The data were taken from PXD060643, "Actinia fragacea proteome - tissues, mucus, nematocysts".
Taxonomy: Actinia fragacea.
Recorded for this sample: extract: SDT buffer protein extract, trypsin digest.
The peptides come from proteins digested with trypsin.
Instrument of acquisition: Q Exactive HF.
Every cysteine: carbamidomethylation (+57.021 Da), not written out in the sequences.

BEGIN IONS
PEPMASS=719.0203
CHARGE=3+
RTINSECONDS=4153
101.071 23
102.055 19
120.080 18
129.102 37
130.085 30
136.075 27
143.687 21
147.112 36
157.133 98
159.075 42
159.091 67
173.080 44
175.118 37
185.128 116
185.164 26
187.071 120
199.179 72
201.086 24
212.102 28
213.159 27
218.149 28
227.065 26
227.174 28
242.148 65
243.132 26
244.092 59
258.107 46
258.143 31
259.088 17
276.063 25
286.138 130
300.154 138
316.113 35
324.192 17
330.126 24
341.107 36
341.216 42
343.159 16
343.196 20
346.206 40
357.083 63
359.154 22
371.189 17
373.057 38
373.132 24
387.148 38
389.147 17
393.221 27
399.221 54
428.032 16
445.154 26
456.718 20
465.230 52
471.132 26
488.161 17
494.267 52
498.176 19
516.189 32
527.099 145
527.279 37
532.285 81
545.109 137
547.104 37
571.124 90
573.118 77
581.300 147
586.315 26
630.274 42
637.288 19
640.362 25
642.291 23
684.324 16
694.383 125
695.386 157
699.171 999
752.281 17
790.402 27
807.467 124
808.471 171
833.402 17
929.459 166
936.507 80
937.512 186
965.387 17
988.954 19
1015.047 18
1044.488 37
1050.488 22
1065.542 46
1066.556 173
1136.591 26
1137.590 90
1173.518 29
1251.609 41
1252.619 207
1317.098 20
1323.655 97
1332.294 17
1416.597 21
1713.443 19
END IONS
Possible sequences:
#1 GEVLQIVDQEDPNWWQAK (99%)
Mods: none; Error: +0.4 ppm; Intensity explained: 19%; Backbone bonds with an ion: 13 of 17; Protein match: MAGUK p55 subfamily member 6-like isoform X1 (LOC116295784, A0A6P8HW41); Location: 258-275; Precursor neutral mass: 2154.039 Da; Residues the ladder does not order: G1-E2, D8-Q9, P12-W14
Peak annotations:
ion	m/z
y7	929.459
b3	286.138
b2	187.071
y4	532.285
imm. W	159.091
b4	399.221
y7(2+)	465.230
a2	159.075
y3	346.206
y8	1044.488
b5	527.279
y1-18	129.102
y1	147.112
a3	258.143
y1-17	130.085
y9	1173.518
y2	218.149
b6	640.362
imm. Q	101.071
y10-18(2+)	642.291
y11	1416.597
y7-17(2+)	456.718
imm. E	102.055